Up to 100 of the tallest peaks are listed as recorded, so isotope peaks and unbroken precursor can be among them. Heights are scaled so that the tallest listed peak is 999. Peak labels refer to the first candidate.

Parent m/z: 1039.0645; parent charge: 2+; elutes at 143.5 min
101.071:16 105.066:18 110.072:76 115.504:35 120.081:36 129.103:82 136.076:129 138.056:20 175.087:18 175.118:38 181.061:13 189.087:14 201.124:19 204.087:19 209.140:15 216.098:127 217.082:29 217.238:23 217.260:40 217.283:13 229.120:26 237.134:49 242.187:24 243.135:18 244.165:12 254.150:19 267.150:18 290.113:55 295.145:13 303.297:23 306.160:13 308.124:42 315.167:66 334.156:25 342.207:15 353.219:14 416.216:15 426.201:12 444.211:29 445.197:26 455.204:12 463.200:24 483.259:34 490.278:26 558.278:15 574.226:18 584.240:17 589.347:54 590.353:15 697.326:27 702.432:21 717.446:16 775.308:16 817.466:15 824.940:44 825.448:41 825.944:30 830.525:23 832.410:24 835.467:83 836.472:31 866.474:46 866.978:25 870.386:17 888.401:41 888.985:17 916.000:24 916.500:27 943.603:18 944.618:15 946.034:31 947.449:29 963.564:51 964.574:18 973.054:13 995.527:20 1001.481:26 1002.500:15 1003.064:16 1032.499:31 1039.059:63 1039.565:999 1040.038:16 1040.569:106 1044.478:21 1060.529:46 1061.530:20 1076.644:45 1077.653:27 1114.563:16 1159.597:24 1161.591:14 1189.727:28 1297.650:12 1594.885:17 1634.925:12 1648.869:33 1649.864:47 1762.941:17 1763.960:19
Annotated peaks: 483.259 (y(4)), 835.467 (y(8)), 963.564 (y(9)), 1076.644 (y(10)), 1189.727 (y(11)), 817.466 (y(15)++), 1762.941 (y(16)), 995.527 (y(18)++), 216.098 (b(2)), 315.167 (b(3)), 444.211 (b(4)), 775.308 (b(7)), 888.401 (b(8)), 1001.481 (b(9)), 1114.563 (b(10)), 1594.885 (b(15)), 866.474 (b(16)++), 916.000 (b(17)++), 229.120 (y(2)-H2O), 426.201 (b(4)-H2O), 870.386 (b(8)-H2O), 416.216 (a(4)), 1039.059 (parent++), 254.150 (int(PGV)), 353.219 (int(PGVV)), 490.278 (int(PGVVH)), 589.347 (int(PGVVHV)), 101.071 (imm. Q), 110.072 (imm. H), 590.353 (int(PGVVHV) isotope), 836.472 (y(8) isotope), 866.978 (b(16)++ isotope), 916.500 (b(17)++ isotope), 964.574 (y(9) isotope), 1077.653 (y(10) isotope)
Rank 1: SQVETDDLILKPGVVHVID
Estimated confidence: secure, 99%
Lower-ranked matches: none
Mods: none | Chemical formula: C92H153N23O31 | Theoretical neutral mass: 2076.1103 Da | Error: +2.0 ppm | Intensity explained: 30% | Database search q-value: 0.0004 | Species: Homo sapiens | Measured neutral mass: 2076.114 Da

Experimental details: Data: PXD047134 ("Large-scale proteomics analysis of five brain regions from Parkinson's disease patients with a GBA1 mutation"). Species: Homo sapiens. Conditions of this sample: material: brain tissue; clinical group: control. Peptides were produced with trypsin as the protease. How were the spectra acquired? On Q Exactive HF, using HCD.